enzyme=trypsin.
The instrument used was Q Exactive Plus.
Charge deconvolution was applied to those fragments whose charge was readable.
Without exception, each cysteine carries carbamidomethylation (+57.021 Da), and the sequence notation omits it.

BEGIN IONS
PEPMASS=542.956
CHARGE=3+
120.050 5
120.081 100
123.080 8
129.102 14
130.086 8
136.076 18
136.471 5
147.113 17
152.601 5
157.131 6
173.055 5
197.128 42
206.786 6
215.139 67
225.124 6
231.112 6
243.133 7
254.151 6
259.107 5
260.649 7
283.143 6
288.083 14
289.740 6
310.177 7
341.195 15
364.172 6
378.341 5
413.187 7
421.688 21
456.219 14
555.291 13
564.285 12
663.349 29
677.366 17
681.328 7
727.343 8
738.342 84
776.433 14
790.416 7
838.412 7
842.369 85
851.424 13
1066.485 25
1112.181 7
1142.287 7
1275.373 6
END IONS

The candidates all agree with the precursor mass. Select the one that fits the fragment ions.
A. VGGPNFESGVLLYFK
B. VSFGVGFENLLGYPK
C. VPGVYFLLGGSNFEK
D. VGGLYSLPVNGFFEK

C. Matched ions (b and y): 1 for A, 1 for B, 7 for C and 1 for D.

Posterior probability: 99%
Labelled peaks: y1 +K at 147.113, y7 at 738.342, y8 +L at 851.424, b2 +VP at 197.128, b3 +G at 254.151, b6 +VYF at 663.349, b7 +L at 776.433, y1-H2O at 129.102, y1-NH3 at 130.086, PGVYF internal at 564.285, PGVYFL internal at 677.366, imm F at 120.081, imm Y at 136.076